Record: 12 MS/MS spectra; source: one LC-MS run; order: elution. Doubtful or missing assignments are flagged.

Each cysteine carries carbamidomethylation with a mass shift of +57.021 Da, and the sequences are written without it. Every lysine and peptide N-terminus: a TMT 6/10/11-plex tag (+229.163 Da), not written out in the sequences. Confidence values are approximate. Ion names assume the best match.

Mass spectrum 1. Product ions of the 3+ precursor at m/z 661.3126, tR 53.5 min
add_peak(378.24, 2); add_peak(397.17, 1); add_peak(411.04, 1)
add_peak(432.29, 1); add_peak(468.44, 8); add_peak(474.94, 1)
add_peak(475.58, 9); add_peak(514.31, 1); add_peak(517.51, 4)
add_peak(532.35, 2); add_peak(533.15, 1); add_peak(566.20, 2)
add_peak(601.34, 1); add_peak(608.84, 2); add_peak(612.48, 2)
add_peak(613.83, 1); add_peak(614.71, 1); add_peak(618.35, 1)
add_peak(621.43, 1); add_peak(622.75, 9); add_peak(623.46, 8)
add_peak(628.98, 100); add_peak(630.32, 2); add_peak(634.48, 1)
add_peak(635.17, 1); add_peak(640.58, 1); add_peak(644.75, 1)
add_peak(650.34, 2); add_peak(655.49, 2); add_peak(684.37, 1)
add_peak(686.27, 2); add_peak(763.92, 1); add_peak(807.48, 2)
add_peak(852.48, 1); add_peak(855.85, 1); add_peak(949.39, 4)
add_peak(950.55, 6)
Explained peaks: 468.44 b7-H3PO4++ | 475.58 y8++ | 612.48 b3 | 628.98 prec-H3PO4+++ | 655.49 prec-H2O+++ | 686.27 y12++ | 949.39 y8
Matches:
* TNS[Phospho]IGHNPPHWGAER 55%
* T[Phospho]NSIGHNPPHWGAER 40%
These differ only in where the modification sits.
Precursor neutral mass: 1980.916 Da

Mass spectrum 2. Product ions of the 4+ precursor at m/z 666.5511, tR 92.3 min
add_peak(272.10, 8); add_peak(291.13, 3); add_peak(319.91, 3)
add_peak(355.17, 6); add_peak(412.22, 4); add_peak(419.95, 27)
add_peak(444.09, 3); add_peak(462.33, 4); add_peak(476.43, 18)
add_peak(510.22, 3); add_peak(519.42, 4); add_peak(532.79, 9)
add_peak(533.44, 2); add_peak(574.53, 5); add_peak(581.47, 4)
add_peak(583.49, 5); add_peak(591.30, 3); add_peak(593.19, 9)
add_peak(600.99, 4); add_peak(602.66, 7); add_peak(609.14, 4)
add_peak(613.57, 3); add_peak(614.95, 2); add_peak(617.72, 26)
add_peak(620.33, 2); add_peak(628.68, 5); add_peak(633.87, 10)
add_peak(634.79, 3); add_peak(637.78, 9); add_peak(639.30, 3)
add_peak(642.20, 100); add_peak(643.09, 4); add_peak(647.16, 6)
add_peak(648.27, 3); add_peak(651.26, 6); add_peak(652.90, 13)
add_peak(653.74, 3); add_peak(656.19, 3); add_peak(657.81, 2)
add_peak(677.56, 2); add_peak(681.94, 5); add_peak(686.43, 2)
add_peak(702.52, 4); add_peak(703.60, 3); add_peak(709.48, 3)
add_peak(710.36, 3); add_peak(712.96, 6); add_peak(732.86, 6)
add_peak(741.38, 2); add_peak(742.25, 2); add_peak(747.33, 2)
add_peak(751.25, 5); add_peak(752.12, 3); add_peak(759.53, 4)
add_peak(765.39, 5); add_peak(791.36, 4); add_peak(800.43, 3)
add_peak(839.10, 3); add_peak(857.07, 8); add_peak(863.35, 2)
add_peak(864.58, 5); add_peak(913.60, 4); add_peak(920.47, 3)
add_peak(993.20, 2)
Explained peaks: 272.10 y2 | 412.22 y4-H3PO4 | 419.95 b6++ | 476.43 b7++ | 532.79 b8++ | 581.47 b3 | 593.19 y10-H3PO4++ | 642.20 prec-H3PO4++++ | 709.48 b5 | 857.07 y14++ | 863.35 y7
Matches:
* VDHGAEIITQSPS[Phospho]RSS[Phospho]VAS[Phospho]PR 25%
* VDHGAEIITQSPS[Phospho]RS[Phospho]SVAS[Phospho]PR 20%
* VDHGAEIITQS[Phospho]PSRSS[Phospho]VAS[Phospho]PR 20%
* VDHGAEIITQS[Phospho]PSRS[Phospho]SVAS[Phospho]PR 20%
These differ only in where the modification sits.
Precursor neutral mass: 2662.175 Da

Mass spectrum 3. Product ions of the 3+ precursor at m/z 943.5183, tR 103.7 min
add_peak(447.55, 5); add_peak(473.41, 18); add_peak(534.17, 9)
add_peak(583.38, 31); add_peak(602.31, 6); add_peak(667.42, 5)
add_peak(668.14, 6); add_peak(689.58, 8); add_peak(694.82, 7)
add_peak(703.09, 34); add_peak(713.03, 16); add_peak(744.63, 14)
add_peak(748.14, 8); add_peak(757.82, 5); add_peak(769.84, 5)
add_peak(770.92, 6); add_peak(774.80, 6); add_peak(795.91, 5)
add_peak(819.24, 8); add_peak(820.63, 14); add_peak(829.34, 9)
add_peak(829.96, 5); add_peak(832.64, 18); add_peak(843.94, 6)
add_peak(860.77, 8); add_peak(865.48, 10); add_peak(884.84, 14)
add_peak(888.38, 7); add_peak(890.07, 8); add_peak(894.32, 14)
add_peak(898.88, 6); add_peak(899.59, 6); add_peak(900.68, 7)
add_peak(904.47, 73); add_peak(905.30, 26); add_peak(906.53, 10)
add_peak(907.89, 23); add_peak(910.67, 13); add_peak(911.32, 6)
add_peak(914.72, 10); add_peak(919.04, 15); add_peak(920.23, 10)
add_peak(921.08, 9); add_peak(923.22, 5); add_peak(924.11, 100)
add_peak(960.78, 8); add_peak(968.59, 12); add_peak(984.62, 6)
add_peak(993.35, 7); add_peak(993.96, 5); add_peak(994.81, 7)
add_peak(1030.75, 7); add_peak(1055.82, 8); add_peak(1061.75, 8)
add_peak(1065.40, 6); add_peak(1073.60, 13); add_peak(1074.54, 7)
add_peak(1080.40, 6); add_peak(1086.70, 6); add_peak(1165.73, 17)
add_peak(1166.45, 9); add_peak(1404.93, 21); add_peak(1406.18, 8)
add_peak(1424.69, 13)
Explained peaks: 473.41 y2 | 534.17 b6++ | 583.38 b7++ | 602.31 y3 | 667.42 b9++ | 689.58 y4 | 703.09 b10++ | 713.03 y11++ | 832.64 y14++ | 984.62 b15++ | 1061.75 b17-H2O++ | 1073.60 y8 | 1074.54 y8 13C | 1165.73 b7 | 1404.93 b10 | 1424.69 y11
Matches:
* LKPAPTVPAAPSS[Phospho]PDATSEPK 85%
* LKPAPTVPAAPS[Phospho]SPDATSEPK 10%
These differ only in where the modification sits.
Mods: phosphorylation on S13
Mass error: -0.4 ppm
Explained intensity: 29%
Precursor neutral mass: 2827.533 Da

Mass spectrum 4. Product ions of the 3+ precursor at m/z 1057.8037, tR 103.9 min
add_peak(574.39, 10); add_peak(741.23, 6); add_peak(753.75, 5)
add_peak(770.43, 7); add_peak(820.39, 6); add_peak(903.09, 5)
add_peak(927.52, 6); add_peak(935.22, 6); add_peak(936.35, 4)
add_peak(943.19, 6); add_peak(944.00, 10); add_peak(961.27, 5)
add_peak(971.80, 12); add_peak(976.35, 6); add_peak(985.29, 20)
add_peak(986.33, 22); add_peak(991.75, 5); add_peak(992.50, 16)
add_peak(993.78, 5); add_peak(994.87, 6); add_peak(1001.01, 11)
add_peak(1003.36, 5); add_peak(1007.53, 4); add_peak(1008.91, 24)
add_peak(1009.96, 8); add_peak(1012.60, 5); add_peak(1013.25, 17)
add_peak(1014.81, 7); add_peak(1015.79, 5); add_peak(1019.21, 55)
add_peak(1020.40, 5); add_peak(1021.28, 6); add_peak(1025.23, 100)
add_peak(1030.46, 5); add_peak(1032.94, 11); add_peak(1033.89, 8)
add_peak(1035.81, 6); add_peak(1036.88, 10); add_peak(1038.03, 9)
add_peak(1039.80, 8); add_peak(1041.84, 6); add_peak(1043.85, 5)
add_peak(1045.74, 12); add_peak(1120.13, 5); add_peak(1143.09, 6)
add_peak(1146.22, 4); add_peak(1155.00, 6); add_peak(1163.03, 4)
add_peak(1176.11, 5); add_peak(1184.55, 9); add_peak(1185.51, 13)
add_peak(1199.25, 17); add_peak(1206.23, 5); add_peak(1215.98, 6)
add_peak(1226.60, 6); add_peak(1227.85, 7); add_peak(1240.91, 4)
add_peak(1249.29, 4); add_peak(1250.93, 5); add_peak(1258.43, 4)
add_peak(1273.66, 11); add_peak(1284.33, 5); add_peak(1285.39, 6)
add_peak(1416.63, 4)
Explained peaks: 574.39 y5 | 741.23 y6 | 1008.91 y19++ | 1013.25 y9-NH3 | 1025.23 prec-H3PO4+++ | 1030.46 y9 | 1184.55 y11 or y22++ | 1285.39 y12
Matches:
* SKEPSS[Phospho]PGTDDVFTPGSSDS[Phospho]PSSQR isolated at M+1 30%
* SKEPS[Phospho]SPGTDDVFTPGSSDS[Phospho]PSSQR isolated at M+1 10%
These differ only in where the modification sits.
Precursor neutral mass: 3170.389 Da (M+1 peak)

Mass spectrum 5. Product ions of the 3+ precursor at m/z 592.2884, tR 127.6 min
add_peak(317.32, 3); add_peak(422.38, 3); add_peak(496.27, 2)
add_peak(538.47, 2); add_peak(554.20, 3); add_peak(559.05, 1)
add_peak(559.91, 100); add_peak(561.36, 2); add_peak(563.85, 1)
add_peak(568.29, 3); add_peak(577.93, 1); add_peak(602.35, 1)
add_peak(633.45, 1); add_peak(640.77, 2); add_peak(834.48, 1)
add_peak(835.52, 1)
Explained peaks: 317.32 b1 | 422.38 y7++ | 559.91 prec-H3PO4+++
Matches:
* SWVYS[Phospho]PLHYSAR 65%
Precursor neutral mass: 1773.843 Da

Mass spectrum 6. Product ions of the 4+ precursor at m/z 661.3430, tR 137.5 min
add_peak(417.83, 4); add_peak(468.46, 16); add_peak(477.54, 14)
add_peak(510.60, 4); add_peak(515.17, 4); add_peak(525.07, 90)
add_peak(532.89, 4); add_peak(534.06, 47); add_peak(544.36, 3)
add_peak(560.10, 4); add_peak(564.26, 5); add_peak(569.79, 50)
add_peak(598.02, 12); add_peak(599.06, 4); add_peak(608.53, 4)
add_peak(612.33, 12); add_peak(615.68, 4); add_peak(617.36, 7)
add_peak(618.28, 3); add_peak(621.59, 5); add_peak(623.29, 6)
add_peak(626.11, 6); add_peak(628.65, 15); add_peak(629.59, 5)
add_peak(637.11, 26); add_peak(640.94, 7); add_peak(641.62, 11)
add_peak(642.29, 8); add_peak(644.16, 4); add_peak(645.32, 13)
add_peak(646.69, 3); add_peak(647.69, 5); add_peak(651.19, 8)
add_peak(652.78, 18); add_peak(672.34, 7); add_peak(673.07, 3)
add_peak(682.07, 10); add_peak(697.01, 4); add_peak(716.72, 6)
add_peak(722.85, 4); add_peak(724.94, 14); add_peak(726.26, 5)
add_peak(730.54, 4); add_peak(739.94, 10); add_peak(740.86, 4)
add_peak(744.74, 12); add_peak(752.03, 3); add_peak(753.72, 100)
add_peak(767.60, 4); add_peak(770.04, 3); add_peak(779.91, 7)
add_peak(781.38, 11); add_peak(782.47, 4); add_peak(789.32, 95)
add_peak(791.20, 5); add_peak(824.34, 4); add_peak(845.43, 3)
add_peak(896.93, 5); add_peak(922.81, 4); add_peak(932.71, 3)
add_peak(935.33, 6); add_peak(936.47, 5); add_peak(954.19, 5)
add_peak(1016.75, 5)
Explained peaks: 515.17 y4 | 534.06 y7++ or b8++ | 598.02 b10++ | 612.33 y5 | 637.11 prec-H3PO4++++ | 641.62 b11++ | 724.94 y10++ | 739.94 b13-H3PO4++ or y12-H3PO4++ | 753.72 y11++ | 781.38 b5 | 782.47 b5 13C | 789.32 y12++ or b13++ | 845.43 y13++
Matches:
* TGMYVATLAGSQS[Phospho]PKPLM[Oxidation]VH 95%
Mods: phosphorylation on S13 and oxidation on M18
Mass error: +0.5 ppm
Explained intensity: 44%
Precursor neutral mass: 2641.343 Da

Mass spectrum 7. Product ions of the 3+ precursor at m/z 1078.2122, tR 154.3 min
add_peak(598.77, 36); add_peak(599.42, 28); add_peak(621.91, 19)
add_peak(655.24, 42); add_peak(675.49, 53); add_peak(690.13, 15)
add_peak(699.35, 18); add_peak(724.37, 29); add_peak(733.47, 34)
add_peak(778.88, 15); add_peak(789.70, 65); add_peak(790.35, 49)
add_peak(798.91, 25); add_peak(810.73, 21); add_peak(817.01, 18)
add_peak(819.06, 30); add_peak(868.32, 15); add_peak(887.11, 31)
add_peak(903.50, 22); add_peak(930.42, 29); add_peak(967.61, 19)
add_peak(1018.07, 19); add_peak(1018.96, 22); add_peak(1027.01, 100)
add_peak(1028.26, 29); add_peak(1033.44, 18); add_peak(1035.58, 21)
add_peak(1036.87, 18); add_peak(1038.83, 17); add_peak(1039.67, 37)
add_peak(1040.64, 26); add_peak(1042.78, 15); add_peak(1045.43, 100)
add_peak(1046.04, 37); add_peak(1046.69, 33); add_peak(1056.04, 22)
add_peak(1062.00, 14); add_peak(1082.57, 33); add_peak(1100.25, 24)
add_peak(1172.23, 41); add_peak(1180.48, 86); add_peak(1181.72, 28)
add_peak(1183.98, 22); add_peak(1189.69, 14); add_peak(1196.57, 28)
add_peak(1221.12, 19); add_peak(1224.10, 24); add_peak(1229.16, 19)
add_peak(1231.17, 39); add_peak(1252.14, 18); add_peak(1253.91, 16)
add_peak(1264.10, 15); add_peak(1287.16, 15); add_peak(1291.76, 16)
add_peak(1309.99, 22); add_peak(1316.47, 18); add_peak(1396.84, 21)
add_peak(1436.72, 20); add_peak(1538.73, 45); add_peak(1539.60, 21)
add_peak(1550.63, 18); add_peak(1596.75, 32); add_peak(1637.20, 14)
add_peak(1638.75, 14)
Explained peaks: 598.77 b8++ | 655.24 b9++ or y9++ | 675.49 y4 | 699.35 b10++ | 798.91 b12++ | 819.06 y12++ | 930.42 b6 | 1018.07 b16-H2O++ | 1018.96 y16++ | 1027.01 b16++ | 1045.43 prec-H3PO4+++ | 1082.57 y8-H3PO4 | 1180.48 y8 | 1196.57 b8 | 1596.75 b12
Matches:
* WIEGTNHEISSLPETEPLQS[Phospho]PTTK 50%
Precursor neutral mass: 3231.615 Da

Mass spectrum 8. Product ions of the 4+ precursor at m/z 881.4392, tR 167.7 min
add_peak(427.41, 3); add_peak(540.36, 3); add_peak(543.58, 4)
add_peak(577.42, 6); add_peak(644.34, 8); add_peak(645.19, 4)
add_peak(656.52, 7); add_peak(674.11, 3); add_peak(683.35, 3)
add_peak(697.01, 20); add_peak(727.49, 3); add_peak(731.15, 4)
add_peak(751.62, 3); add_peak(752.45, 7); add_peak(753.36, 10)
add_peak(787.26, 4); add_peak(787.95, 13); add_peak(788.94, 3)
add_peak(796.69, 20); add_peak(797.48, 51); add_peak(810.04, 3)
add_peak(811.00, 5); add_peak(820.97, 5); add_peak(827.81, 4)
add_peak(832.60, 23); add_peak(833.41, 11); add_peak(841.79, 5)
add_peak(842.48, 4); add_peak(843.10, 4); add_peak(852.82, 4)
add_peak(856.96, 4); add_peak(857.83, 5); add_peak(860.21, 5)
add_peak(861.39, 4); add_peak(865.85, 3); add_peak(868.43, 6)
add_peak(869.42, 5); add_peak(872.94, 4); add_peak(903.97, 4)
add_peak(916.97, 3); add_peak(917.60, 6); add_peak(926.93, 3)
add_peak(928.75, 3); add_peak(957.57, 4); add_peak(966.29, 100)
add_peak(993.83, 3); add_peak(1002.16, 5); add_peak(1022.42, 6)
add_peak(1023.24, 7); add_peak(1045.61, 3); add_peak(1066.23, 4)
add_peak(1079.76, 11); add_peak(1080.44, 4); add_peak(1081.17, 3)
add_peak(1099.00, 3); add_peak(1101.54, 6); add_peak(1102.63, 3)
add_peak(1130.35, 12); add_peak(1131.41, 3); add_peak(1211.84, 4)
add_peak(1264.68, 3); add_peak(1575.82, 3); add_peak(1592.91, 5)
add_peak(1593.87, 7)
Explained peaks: 543.58 b3 | 577.42 y3 | 644.34 y15+++ | 656.52 b4 | 697.01 y10++ | 727.49 b5 | 842.48 b6 | 966.29 y15++ | 1002.16 b17++ | 1066.23 b18++ | 1079.76 y17++ | 1081.17 y18-H3PO4++ | 1101.54 b9 | 1102.63 b9 13C | 1130.35 y18++ | 1211.84 y19++ | 1264.68 b10 | 1575.82 b13-NH3 | 1592.91 b13
Matches:
* SLLLADSN[Deamidated]GYTNLPDVVQPSHSPT[Phospho]ENSK 90%
Mods: deamidation on N8 and phosphorylation on T24
Mass error: -1.6 ppm
Explained intensity: 43%
Precursor neutral mass: 3521.728 Da

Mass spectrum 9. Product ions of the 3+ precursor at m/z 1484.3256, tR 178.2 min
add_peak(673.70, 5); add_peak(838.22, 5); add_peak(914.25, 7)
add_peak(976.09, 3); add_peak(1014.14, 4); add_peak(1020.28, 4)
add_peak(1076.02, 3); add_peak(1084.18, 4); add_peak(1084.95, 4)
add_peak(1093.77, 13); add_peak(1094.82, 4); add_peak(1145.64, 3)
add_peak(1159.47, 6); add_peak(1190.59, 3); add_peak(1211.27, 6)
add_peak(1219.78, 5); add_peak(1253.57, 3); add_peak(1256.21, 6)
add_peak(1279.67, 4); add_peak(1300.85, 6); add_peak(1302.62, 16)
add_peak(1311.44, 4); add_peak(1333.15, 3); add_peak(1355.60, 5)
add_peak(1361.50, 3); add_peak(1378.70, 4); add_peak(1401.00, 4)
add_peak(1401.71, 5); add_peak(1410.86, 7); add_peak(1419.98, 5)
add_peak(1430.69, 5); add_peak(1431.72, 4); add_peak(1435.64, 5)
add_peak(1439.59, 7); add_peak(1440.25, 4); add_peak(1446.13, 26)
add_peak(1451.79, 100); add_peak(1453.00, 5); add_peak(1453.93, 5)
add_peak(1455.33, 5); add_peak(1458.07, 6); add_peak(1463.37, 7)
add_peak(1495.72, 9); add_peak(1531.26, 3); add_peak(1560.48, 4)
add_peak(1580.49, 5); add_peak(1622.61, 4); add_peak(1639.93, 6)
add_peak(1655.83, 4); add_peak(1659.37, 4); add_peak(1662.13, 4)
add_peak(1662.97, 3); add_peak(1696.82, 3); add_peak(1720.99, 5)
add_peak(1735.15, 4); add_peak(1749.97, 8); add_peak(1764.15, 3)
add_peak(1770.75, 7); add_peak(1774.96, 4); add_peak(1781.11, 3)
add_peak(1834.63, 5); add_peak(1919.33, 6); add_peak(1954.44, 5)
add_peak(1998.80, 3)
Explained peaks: 673.70 y4 | 1084.18 y18-H3PO4++ | 1093.77 b17++ | 1190.59 y19++ | 1302.62 b21-H3PO4++ | 1446.13 y24-H2O++ | 1451.79 prec-H3PO4+++ | 1455.33 y24++ | 1495.72 b25-H3PO4++ | 1659.37 b27++ | 1662.13 y13 | 1662.97 y13 13C
Matches:
* IDEPNTPYHNMIGDDEDAYS[Phospho]DSEGNEVM[Oxidation]TPDILAK isolated at M+1 25%
* IDEPNTPYHNMIGDDEDAYSDS[Phospho]EGNEVM[Oxidation]TPDILAK isolated at M+1 20%
* IDEPNTPYHNMIGDDEDAYSDSEGNEVM[Oxidation]T[Phospho]PDILAK isolated at M+1 20%
These differ only in where the modification sits.
Precursor neutral mass: 4449.955 Da (M+1 peak)

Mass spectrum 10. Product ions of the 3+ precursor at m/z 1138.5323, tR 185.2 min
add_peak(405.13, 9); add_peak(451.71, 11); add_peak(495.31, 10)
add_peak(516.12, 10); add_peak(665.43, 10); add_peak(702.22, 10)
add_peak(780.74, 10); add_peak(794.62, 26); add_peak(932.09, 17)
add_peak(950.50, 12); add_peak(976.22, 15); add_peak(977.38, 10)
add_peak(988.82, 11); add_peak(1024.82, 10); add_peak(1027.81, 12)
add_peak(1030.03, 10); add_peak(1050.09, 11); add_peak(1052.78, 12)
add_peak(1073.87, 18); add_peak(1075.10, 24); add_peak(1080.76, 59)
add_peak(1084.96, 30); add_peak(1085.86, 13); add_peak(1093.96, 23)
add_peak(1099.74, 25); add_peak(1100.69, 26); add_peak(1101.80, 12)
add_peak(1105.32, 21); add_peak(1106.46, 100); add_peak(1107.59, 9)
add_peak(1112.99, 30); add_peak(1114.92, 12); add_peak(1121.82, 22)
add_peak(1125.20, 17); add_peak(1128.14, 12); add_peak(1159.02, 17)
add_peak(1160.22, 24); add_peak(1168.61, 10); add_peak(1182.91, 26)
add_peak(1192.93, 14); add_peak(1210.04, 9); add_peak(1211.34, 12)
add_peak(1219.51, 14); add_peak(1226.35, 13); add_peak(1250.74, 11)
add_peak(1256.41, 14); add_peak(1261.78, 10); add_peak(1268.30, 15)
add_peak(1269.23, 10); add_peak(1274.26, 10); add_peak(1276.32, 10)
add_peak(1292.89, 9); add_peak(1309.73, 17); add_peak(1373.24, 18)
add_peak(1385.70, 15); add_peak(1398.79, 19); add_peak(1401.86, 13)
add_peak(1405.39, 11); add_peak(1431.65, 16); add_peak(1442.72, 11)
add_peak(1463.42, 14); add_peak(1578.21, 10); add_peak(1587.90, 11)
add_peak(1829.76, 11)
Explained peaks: 451.71 b4++ | 516.12 y4 | 1027.81 b13++ | 1256.41 y20++ | 1309.73 b7-H2O
Matches:
* KTTLYFDEEPELEMESLTDS[Phospho]PEDR isolated at M+1 35%
* KTTLYFDEEPELEMES[Phospho]LTDSPEDR isolated at M+1 15%
* KTTLYFDEEPELEMESLT[Phospho]DSPEDR isolated at M+1 5%
These differ only in where the modification sits.
Precursor neutral mass: 3412.575 Da (M+1 peak)

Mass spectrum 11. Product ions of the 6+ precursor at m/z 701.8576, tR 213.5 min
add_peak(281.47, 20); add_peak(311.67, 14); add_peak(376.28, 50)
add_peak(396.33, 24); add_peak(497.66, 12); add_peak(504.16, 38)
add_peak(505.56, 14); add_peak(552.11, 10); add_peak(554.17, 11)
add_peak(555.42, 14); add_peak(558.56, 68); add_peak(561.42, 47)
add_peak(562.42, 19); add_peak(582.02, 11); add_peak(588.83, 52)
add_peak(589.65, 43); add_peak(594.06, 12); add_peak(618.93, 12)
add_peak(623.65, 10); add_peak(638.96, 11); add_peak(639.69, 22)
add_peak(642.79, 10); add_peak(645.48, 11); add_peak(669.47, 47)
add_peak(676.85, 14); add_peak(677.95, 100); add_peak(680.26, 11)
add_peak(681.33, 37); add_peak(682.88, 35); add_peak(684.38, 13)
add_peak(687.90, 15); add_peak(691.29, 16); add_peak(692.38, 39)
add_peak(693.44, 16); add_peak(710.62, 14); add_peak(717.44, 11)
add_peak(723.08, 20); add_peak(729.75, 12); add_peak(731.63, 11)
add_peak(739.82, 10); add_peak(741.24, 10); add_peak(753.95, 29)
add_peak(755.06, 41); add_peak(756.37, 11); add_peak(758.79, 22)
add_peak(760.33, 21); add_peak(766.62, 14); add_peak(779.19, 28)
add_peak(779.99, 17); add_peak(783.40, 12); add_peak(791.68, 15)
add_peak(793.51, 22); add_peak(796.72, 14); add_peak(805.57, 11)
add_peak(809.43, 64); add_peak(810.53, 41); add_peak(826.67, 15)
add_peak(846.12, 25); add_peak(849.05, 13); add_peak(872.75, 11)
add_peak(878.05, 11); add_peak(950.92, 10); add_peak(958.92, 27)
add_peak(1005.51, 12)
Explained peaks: 376.28 y1 | 504.16 y2 | 558.56 y9++ | 561.42 y3 | 562.42 y3 13C | 677.95 y12++ | 692.38 b4-H2O | 693.44 b4-H2O 13C | 755.06 y14++ | 809.43 b5 | 810.53 b5 13C
Matches:
* FFVSVPGNVLATLN[Deamidated]GS[Phospho]VLDSPSEGPGPAAPAADAEGQK 35%
* FFVSVPGNVLATLNGSVLDS[Phospho]PSEGPGPAAPAADAEGQK isolated at M+1 30%
* FFVSVPGNVLATLNGS[Phospho]VLDSPSEGPGPAAPAADAEGQK isolated at M+1 10%
Precursor neutral mass: 4205.102 Da

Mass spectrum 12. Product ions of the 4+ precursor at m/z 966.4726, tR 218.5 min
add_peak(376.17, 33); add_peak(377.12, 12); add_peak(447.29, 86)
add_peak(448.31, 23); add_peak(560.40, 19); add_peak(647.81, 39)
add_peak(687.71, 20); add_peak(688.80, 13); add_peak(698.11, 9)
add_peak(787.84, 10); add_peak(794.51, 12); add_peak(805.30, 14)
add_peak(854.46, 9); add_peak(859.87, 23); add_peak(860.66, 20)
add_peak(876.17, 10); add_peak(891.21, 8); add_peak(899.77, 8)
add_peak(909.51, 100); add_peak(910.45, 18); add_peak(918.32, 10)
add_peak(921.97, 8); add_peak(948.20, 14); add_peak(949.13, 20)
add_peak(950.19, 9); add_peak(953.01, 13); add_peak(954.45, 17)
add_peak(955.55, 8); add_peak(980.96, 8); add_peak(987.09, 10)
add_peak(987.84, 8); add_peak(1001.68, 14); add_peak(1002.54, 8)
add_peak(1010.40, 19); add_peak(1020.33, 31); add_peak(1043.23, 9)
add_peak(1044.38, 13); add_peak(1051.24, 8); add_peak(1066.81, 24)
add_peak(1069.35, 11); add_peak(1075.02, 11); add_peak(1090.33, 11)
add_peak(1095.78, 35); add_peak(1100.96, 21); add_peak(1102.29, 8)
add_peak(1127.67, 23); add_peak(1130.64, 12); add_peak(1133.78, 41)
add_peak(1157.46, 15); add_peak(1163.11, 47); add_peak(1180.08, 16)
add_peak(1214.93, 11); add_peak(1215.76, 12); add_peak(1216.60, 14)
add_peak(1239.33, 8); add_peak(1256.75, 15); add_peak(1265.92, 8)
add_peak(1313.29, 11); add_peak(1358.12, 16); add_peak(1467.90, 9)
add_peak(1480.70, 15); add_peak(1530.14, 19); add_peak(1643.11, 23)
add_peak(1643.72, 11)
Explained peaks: 376.17 y1 | 377.12 y1 13C | 447.29 y2 | 448.31 y2 13C | 560.40 y3 | 647.81 y4 | 794.51 b12++ | 805.30 y6 | 859.87 b13++ | 909.51 b14++ | 921.97 y16++ | 954.45 b7 | 955.55 b7 13C | 1010.40 b16++ or b17-H3PO4++ | 1130.64 b19-H3PO4++ or y9-H2O | 1214.93 b20++ | 1216.60 b21-H3PO4++ | 1256.75 b21-H2O++ | 1265.92 b21++ | 1313.29 b22-H2O++ | 1358.12 b23++
Matches:
* HLSNVSST[Phospho]GS[Phospho]IDMVDSPQLATLADEVSASLAK isolated at M+1 15%
* HLSNVSS[Phospho]TGS[Phospho]IDMVDSPQLATLADEVSASLAK isolated at M+1 10%
* HLSNVS[Phospho]STGS[Phospho]IDMVDSPQLATLADEVSASLAK isolated at M+1 10%
* HLSNVS[Phospho]S[Phospho]TGSIDMVDSPQLATLADEVSASLAK isolated at M+1 10%
These differ only in where the modification sits.
Precursor neutral mass: 3861.861 Da (M+1 peak)

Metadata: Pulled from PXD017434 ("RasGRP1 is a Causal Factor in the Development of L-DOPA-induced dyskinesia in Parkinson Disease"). Species sampled: Mus musculus. The study asks how striatal RasGRP1 contributes to L-DOPA-induced dyskinesia in a 6-hydroxydopamine lesioned mouse model of Parkinson disease. Striatum from wild type and RasGRP1 knockout mice treated with L-DOPA was analysed by TMT-labelled phosphoproteomics, with both genotypes multiplexed in each plex. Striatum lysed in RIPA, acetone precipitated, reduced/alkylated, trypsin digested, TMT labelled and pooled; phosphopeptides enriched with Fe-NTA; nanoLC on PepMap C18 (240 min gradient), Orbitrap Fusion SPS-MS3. The sample: material: striatum; treatment: L-DOPA; extract: phosphopeptide enrichment (Fe-NTA). The proteins underwent trypsin digestion. Mass spectrometer: Orbitrap Fusion. Fragmentation method: CID. Low-resolution MS/MS; allow 0.5 m/z on fragment masses.